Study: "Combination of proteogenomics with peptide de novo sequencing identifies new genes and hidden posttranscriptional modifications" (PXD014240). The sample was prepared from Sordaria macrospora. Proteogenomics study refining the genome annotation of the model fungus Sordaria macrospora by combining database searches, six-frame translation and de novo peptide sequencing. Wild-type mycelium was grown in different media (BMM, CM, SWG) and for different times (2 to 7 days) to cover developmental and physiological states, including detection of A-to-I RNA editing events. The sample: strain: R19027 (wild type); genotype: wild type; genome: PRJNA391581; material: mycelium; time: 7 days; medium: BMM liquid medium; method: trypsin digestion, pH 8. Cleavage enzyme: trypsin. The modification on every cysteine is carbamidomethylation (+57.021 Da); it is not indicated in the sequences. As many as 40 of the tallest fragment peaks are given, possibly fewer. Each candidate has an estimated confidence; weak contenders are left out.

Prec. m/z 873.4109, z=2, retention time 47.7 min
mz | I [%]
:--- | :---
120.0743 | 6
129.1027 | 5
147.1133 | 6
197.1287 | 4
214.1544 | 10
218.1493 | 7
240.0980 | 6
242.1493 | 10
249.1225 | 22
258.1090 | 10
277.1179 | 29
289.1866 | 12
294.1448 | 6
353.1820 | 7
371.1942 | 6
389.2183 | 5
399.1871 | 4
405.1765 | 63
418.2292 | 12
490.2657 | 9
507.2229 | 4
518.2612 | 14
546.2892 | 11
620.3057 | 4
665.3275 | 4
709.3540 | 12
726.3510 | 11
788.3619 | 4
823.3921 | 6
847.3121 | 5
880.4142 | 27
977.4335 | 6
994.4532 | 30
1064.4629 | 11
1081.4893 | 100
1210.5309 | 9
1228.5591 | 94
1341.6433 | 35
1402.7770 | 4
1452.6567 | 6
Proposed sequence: FEQLFSNGNYQEAAK
Confidence in the match: almost certain
Modified residues: none
Chemical formula: C78H112N20O26
Monoisotopic mass: 1744.8057 Da
Bonds covered: 13 of 14
Protein's organism: Sordaria macrospora
Precursor neutral mass: 1744.807 Da
Order not shown by the fragments: F1-E2
Ions assigned: y10+ at 1081.4893, y11+ at 1228.5591, b3+ at 405.1765, y12+ at 1341.6433, y9+ at 994.4532, b2+ at 277.1179, y8+ at 880.4142, a2+ at 249.1225, b4+ at 518.2612, y6+ at 709.3540, y4+ at 418.2292, y3+ at 289.1866, y13-H2O++ at 726.3510, y5+ at 546.2892, y10-NH3+ at 1064.4629, int(QL-CO) at 214.1544, int(EQ) at 258.1090, int(QL) at 242.1493, a4+ at 490.2657, y2+ at 218.1493, int(EQL-H2O) at 353.1820, y7+ at 823.3921, y1+ at 147.1133, y9-NH3+ at 977.4335, int(EQ-H2O) at 240.0980, int(EQL) at 371.1942, int(QLF) at 389.2183, y1-H2O+ at 129.1027, b5+ at 665.3275